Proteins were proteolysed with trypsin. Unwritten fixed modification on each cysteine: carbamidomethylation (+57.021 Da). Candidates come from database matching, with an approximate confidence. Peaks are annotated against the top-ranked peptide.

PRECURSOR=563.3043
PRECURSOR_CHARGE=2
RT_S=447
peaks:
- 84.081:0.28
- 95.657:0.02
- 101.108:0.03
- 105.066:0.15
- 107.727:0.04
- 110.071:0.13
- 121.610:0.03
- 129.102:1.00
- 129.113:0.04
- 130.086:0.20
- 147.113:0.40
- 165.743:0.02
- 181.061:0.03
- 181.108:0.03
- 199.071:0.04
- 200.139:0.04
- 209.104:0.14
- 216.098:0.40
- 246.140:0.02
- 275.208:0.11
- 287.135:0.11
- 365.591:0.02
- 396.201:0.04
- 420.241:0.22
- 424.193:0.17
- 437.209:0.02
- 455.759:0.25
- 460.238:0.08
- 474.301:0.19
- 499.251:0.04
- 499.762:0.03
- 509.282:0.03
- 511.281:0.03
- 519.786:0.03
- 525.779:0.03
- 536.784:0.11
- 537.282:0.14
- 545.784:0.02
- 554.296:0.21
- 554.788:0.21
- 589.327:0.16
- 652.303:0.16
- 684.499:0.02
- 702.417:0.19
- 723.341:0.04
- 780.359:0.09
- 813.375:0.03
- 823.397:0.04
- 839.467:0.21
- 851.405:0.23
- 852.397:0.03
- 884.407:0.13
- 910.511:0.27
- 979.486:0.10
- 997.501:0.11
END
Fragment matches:
84.081 → Imm-K-NH3
101.108 → Imm-K
110.071 → Imm-H
129.102 → y1-H2O
130.086 → y1-NH3
147.113 → y1
181.108 → internal AH-CO
199.071 → b2-NH3
200.139 → internal AK
209.104 → internal AH
216.098 → b2
275.208 → y2
287.135 → b3
396.201 → a4
420.241 → y8(2+)
424.193 → b4
455.759 → y9(2+)
474.301 → y5
509.282 → a5
511.281 → y10-NH3(2+)
519.786 → y10(2+)
537.282 → b5
554.296 → p-H2O(2+)
554.788 → p-NH3(2+)
589.327 → y6
652.303 → b6
702.417 → y7
723.341 → b7
780.359 → b8
839.467 → y8
851.405 → b9
910.511 → y9
979.486 → b10
Assignment: SQAHIDAGAKK
Probability: 0.65
Also possible: SQAHLDAGAKK [0.30]
Mass alone cannot separate the I and L versions.